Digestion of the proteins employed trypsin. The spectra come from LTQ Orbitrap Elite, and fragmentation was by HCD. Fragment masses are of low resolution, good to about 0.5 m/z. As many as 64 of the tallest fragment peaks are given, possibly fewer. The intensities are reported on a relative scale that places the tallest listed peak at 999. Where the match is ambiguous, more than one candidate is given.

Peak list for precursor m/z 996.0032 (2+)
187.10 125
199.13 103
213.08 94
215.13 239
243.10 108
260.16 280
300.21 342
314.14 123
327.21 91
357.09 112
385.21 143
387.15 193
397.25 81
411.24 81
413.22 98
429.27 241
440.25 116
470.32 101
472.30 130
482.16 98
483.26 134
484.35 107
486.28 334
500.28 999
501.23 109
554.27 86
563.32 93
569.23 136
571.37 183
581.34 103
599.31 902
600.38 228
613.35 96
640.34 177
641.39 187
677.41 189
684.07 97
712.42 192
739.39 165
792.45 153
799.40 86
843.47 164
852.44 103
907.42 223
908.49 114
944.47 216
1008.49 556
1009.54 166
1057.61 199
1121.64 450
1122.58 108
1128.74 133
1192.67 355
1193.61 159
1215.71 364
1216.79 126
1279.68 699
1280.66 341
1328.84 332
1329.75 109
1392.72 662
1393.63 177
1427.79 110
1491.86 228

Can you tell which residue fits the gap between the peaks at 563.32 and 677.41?
Delta = 114.09; match: asparagine (N) (residue mass 114.04).

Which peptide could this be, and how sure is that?
#1 DAIEAVISALTDDNM[Oxidation]GVIK, probability 0.99

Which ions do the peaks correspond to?
187.10 is b2, 260.16 is y2, 300.21 is b3, 411.24 is b4-H2O, 429.27 is b4, 472.30 is a5, 500.28 is b5, 501.23 is b5 13C, 563.32 is y5, 571.37 is a6, 581.34 is b6-H2O, 599.31 is b6, 600.38 is b6 13C, 640.34 is y12++, 677.41 is y6, 712.42 is b7, 792.45 is y7, 799.40 is b8, 852.44 is b9-H2O, 907.42 is y8, 908.49 is y8 13C, 1008.49 is y9, 1009.54 is y9 13C, 1121.64 is y10, 1122.58 is y10 13C, 1192.67 is y11, 1193.61 is y11 13C, 1279.68 is y12, 1280.66 is y12 13C, 1392.72 is y13, 1393.63 is y13 13C, 1491.86 is y14

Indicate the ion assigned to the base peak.
The signal at m/z 500.28 is annotated b5: the first 5 residues (DAIEA), charge 1+.

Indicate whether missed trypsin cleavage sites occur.
It has none.

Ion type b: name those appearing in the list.
b2, b3, b4, b5, b6, b7 and b8.